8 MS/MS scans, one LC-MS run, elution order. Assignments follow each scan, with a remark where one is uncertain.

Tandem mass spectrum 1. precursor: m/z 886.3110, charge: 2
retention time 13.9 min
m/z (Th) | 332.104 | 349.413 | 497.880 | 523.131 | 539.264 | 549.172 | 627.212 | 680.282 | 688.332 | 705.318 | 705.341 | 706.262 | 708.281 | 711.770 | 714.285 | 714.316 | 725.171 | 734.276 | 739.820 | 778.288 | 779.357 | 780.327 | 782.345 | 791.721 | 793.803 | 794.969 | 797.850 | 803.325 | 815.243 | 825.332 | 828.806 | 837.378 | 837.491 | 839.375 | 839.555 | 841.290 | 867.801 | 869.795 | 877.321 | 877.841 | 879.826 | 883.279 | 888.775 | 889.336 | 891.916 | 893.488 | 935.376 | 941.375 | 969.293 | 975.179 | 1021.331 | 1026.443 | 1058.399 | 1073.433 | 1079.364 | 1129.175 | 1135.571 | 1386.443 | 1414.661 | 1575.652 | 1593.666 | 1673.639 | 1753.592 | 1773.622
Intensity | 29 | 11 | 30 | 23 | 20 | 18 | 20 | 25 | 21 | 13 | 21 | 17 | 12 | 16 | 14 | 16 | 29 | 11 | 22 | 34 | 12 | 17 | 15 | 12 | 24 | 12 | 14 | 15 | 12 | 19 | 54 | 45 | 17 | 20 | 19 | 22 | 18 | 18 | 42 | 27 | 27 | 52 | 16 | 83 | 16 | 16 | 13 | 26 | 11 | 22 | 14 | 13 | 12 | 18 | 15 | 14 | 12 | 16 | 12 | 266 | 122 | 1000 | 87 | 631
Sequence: DRDYSDHPSGGS[+79.9663]Y[+79.9663]R, about even, 45%; DRDYSDHPS[+79.9663]GGSY[+79.9663]R, less likely, 5%
Too few site-determining ions to place the modification firmly.
Ion assignments (first sequence): 883.279: y7; 828.806: y13^2; 889.336: b7; 1073.433: b9; 734.276: b6-H2O; 877.321: p-H2O^2

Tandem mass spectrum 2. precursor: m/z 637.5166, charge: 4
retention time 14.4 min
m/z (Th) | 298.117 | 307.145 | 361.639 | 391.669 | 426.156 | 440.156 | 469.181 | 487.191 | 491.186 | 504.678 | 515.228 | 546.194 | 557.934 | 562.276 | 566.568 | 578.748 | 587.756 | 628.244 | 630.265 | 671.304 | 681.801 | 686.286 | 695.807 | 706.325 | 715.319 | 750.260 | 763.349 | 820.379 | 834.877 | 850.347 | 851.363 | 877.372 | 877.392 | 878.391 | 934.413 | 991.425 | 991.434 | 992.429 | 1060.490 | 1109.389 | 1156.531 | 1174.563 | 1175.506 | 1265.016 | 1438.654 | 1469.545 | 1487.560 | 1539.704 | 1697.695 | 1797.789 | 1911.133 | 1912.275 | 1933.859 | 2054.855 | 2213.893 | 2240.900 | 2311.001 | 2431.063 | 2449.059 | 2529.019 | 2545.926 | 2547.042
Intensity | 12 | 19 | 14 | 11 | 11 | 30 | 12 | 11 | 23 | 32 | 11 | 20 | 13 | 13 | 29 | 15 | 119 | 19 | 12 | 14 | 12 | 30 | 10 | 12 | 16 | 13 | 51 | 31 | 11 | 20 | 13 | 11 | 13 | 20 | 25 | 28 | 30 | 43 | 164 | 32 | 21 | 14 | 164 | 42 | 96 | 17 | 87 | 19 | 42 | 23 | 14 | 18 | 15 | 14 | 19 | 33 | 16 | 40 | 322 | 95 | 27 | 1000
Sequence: RDS[+79.9663]SSHEETPGSHPLYGHGEC[+57.0215]K, less likely, 35%; RDSS[+79.9663]SHEETPGSHPLYGHGEC[+57.0215]K, less likely, 35%; RDSSS[+79.9663]HEETPGSHPLYGHGEC[+57.0215]K, less likely, 25%
Too few site-determining ions to place the modification firmly.
Ion assignments (first sequence): 307.145: y2; 630.265: y5; 850.347: y7; 1060.490: y9; 671.304: y12^2; 1438.654: y13; 1539.704: y14; 834.877: y15^2; 1797.789: y16; 750.260: b6; 440.156: b7^2; 504.678: b8^2; 1109.389: b9; 1487.560: b13; 1697.695: b15; 566.568: b15^3; 2054.855: b18; 2240.900: b20; 515.228: b5-H3PO4; 546.194: b9-H2O^2; 1469.545: b13-H2O; 2547.042: p

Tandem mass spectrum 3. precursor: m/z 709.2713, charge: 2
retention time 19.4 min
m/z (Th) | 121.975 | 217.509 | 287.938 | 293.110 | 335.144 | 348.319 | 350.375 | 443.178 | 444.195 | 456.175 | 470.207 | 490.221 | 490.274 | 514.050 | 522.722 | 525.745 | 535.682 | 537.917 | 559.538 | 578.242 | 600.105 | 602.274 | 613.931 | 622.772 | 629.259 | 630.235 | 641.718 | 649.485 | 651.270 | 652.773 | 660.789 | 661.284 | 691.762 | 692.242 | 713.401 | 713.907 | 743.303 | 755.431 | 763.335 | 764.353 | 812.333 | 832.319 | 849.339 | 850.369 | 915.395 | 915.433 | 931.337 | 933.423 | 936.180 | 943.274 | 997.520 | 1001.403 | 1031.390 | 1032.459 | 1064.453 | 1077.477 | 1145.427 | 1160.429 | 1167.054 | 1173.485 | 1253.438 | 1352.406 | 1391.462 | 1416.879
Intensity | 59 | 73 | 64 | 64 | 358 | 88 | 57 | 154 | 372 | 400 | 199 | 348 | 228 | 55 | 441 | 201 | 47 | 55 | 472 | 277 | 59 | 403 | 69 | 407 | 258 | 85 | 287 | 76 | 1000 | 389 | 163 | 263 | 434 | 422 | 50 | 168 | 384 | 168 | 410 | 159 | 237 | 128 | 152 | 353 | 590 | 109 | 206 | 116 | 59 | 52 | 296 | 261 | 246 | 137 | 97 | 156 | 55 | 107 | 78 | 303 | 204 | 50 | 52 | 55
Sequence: GAEET[+79.9663]SWSGEER, highly likely, 90%
Residues the ladder does not order: G1-E3, W7-S8, G9-R12
Ion assignments: 490.221: y4; 763.335: y6; 850.369: y7; 1031.390: y8; 1160.429: y9; 933.423: y8-H3PO4; 743.303: b7-H3PO4; 1145.427: b11-H3PO4

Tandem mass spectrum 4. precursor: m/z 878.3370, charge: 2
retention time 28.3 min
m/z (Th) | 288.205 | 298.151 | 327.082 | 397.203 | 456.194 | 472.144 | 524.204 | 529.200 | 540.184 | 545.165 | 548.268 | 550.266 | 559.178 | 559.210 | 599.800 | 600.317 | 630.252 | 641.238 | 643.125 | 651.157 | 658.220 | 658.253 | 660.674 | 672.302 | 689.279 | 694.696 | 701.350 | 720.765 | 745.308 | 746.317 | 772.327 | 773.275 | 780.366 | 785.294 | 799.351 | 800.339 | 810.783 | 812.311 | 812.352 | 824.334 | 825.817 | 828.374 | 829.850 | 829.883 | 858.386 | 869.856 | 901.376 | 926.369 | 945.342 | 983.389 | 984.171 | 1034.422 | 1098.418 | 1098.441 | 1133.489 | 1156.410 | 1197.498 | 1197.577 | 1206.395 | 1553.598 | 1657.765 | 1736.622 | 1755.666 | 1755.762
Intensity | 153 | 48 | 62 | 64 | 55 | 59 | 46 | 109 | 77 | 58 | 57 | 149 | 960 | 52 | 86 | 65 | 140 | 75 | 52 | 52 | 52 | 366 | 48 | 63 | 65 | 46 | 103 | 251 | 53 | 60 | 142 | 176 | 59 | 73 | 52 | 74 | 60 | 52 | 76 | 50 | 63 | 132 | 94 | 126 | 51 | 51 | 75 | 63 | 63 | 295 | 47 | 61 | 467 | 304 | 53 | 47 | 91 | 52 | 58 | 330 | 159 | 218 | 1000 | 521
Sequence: DSLY[+79.9663]VDGDC[+57.0215]TM[+15.9949]DIR, almost certain, 99%
Residues the ladder does not order: D1-S2, C9-T10, M11-D12, I13-R14
Ion assignments: 288.205: y2; 550.266: y4; 926.369: y7; 983.389: y8; 1098.418: y9; 1197.498: y10; 720.765: y11^2; 1553.598: y12; 559.178: b4; 658.253: b5; 773.275: b6; 945.342: b8; 1206.395: b10; 1034.422: y9-CH4SO; 1133.489: y10-CH4SO; 812.311: y13-NH3^2; 630.252: a5; 1755.666: p

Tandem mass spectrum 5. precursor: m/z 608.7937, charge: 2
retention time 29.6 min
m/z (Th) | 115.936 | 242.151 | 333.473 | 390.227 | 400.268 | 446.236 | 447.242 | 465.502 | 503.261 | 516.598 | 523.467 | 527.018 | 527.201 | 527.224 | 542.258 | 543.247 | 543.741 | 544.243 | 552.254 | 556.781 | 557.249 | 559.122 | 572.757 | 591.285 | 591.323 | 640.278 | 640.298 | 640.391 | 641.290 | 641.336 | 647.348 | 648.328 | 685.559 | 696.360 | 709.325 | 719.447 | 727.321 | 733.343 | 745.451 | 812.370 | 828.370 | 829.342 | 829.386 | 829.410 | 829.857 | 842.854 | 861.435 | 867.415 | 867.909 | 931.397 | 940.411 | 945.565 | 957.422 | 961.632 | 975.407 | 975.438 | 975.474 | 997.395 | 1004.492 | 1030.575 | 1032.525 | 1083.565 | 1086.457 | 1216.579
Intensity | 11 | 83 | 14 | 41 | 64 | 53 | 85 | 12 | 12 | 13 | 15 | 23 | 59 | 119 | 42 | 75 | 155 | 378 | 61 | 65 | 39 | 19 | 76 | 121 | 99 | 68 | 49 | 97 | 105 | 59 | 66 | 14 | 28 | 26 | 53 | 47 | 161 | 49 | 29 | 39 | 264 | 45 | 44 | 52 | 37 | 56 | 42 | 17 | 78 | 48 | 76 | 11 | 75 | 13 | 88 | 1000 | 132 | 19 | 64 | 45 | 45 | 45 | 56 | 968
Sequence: IQFTSLY[+79.9663]HK, almost certain, 99%
Residues the ladder does not order: S5-L6, Y7-K9
Ion assignments: 527.201: y3; 727.321: y5; 828.370: y6; 975.438: y7; 552.254: y8^2; 242.151: b2; 957.422: y7-H2O; 543.247: y8-H2O^2; 543.741: y8-NH3^2; 527.224: b8-NH3^2; 1216.579: p

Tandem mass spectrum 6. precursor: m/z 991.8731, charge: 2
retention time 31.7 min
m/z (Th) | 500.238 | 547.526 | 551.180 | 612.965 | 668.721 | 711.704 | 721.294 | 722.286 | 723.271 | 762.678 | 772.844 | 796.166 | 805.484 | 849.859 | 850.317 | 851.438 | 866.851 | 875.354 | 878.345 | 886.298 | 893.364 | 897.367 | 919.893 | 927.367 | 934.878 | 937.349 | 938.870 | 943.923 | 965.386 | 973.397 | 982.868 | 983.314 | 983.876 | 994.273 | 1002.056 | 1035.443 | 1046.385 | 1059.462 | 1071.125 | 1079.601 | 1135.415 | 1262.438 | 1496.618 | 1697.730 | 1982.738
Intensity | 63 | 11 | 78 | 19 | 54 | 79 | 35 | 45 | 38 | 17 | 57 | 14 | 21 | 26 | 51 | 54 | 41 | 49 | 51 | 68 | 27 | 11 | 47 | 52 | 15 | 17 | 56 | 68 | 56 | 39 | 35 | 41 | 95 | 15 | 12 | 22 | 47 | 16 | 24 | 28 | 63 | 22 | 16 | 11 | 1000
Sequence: MGMAC[+57.0215]GLESGSC[+57.0215]S[+79.9663]AEDLK, less likely, 35%; MGMAC[+57.0215]GLESGS[+79.9663]C[+57.0215]SAEDLK, less likely, 25%
Too few site-determining ions to place the modification firmly.
Ion assignments (first sequence): 1046.385: y9; 1262.438: y11; 551.180: b5; 721.294: b7; 850.317: b8; 937.349: b9; 1035.443: y10-H3PO4; 982.868: p-H2O^2; 1982.738: p

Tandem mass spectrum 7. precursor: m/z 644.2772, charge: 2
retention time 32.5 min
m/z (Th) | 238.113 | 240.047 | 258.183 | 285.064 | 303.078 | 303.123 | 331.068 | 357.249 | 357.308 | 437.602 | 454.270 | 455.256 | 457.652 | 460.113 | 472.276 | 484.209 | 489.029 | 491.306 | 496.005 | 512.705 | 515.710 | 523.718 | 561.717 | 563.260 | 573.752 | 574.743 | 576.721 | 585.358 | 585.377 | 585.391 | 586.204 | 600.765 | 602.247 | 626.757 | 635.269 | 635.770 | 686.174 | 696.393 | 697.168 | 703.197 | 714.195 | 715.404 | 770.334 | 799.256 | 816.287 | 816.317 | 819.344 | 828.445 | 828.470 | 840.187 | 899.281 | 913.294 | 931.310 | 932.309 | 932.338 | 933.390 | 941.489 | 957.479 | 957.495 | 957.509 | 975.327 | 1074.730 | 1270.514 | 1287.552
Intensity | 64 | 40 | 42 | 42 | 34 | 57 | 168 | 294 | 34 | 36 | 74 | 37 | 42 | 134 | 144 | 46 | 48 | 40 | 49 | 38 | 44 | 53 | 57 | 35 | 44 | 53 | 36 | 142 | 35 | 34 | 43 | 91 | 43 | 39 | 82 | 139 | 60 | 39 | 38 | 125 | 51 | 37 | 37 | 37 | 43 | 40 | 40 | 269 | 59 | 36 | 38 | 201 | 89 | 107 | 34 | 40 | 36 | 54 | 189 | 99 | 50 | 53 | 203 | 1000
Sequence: SY[+79.9663]ENELDPLK, almost certain, 99%
Residues the ladder does not order: N4-E5, P8-K10
Ion assignments: 357.249: y3; 472.276: y4; 585.358: y5; 828.445: y7; 957.495: y8; 600.765: y9^2; 331.068: b2; 460.113: b3; 703.197: b5; 816.287: b6; 931.310: b7; 454.270: y4-H2O; 455.256: y4-NH3; 696.393: y6-H2O; 686.174: b5-NH3; 799.256: b6-NH3; 913.294: b7-H2O; 303.078: a2; 635.269: p-H2O^2; 635.770: p-NH3^2; 1287.552: p

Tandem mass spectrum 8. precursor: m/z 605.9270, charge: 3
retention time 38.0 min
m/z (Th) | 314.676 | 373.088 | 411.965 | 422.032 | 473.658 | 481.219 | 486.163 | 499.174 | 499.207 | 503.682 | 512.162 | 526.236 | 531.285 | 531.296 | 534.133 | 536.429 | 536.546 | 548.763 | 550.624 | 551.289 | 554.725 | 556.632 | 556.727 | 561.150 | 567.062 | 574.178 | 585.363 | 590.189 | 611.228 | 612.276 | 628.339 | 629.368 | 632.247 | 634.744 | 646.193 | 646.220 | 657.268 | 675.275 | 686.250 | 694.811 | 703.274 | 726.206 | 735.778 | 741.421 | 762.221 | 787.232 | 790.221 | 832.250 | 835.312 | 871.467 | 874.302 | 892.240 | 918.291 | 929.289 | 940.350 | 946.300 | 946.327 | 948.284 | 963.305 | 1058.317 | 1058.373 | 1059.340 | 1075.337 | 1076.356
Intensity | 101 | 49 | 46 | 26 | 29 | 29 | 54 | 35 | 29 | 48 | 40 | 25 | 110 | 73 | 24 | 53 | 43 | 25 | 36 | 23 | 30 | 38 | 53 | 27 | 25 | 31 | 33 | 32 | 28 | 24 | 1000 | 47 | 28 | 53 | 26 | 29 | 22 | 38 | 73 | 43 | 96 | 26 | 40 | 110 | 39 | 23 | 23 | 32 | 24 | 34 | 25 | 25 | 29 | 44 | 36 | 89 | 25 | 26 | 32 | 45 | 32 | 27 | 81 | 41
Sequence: NAEDC[+57.0215]LY[+79.9663]ELPENIR, highly likely, 90%
Residues the ladder does not order: N1-C5, E11-R14
Ion assignments: 531.285: y4; 628.339: y5; 314.676: y5^2; 741.421: y6; 590.189: b5; 703.274: b6; 946.300: b7; 1075.337: b8; 686.250: b6-NH3; 929.289: b7-NH3; 1058.317: b8-NH3; 675.275: a6; 486.163: LY[+79.9663]E internal; 646.193: C[+57.0215]LY[+79.9663]E internal

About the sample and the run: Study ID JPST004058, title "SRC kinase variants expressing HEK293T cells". The sample comes from Homo sapiens. Sample details: strain: HEK293T; material: cell lysate; extract: TiO2 phosphopeptide enrichment. Digest: trypsin.